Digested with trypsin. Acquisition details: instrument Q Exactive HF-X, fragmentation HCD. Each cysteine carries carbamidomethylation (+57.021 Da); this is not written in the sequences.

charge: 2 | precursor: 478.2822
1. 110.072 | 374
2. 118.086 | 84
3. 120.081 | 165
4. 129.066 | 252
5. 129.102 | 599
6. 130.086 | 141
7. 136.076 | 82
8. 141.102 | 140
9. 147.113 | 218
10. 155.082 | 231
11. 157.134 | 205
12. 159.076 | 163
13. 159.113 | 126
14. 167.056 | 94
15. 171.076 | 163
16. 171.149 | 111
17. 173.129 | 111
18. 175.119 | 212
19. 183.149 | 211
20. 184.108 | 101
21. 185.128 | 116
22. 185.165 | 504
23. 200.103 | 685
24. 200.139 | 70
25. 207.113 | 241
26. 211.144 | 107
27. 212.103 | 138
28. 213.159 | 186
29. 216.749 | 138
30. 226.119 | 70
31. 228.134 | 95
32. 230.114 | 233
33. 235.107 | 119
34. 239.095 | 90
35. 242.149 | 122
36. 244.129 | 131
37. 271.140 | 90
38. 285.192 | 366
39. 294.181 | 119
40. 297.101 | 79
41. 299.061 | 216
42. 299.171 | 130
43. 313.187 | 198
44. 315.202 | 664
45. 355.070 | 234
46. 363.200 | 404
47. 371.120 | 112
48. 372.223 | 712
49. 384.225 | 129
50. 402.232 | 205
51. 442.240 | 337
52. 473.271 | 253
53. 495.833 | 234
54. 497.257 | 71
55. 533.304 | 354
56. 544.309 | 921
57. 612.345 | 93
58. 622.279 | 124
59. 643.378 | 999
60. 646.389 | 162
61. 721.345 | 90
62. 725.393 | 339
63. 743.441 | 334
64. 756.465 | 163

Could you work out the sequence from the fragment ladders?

At charge 2+, a precursor m/z of 478.2822 gives a neutral mass of 954.550 Da.

y series from the C-terminal end, starting value H2O + H+ (19.018):
y1 147.113: +128.095 = K
y3 315.202: +168.089 = a gap that fits A + P (order open)
y4 402.232: +87.030 = S
y5 473.271: +71.039 = A
y6 544.309: +71.038 = A
y7 643.378: +99.069 = V
y8 756.465: +113.087 = L/I
Subtract the last y ion from the whole peptide (MH+): 199.09 = a gap that fits A + Q (order open)

From a start of one proton (1.007), the b ions read from the N-terminal end:
b 129.066: +128.059 = a gap that fits Q, or A + G (order open)
b 200.103: +71.037 = A
b 313.187: +113.084 = L/I

So far the sequence reads [128.059 Da]ALVAAS[168.089 Da]K, with masses in place of the unread parts. I and L are not distinguished.

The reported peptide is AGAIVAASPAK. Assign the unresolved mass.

The gap of 128.059 is AG, calculated 128.059.
The gap of 168.089 is PA, calculated 168.090.
The whole peptide comes to 954.550 Da, against 954.550 measured.

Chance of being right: 0.99
Assignments:
643.378 → y7
544.309 → y6
200.103 → b3
315.202 → y3
129.102 → y1-18
285.192 → a4
473.271 → y5
129.066 → b2
230.114 → AAS internal
147.113 → y1
402.232 → y4
313.187 → b4
756.465 → y8
130.086 → y1-17
212.103 → AAS-18 internal
384.225 → y4-18
242.149 → GAI internal
228.134 → y5-18^2+
200.139 → y2-18